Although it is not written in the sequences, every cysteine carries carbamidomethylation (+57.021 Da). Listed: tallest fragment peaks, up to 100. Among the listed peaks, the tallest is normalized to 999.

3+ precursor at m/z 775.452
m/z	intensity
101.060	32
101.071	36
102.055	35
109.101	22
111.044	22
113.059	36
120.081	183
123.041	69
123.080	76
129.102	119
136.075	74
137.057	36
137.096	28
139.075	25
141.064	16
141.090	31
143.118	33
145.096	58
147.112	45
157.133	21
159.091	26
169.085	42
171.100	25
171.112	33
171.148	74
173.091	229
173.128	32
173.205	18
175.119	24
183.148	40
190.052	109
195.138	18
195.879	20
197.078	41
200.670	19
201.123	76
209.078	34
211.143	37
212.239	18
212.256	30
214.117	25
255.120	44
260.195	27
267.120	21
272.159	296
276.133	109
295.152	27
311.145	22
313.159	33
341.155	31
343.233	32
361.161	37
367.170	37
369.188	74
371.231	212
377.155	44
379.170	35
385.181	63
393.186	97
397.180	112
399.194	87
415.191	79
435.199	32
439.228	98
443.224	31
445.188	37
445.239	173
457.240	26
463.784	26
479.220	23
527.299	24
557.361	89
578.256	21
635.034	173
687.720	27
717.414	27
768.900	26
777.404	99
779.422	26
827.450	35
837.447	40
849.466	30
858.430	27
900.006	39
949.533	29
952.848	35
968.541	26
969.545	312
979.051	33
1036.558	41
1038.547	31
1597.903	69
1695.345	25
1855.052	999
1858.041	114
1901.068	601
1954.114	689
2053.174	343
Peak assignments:
  147.112 y1
  260.195 y2
  557.361 y4
  1597.903 y13
  1855.052 y16
  1954.114 y17
  2053.174 y18
  173.091 b2
  272.159 b3
  371.231 b4
  129.102 y1-H2O
  968.541 y17-H2O^2
  145.096 a2
  343.233 a4
  102.055 immonium E
Proposed sequence: TAVVVGTVTDDVRILEVPK(+72.02)LK
Probability correct: 35%
Lower-ranked matches: something else (65%)
Neutral mass: 2323.334 Da

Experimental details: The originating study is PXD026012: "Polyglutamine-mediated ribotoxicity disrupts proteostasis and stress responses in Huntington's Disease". The study covers Homo sapiens and Mus musculus. Sample conditions: method: HCD, Orbitrap MS/MS peak list (MaxQuant). Protease: trypsin. Fragment m/z values are singly charged equivalents where a charge could be assigned, and as recorded otherwise.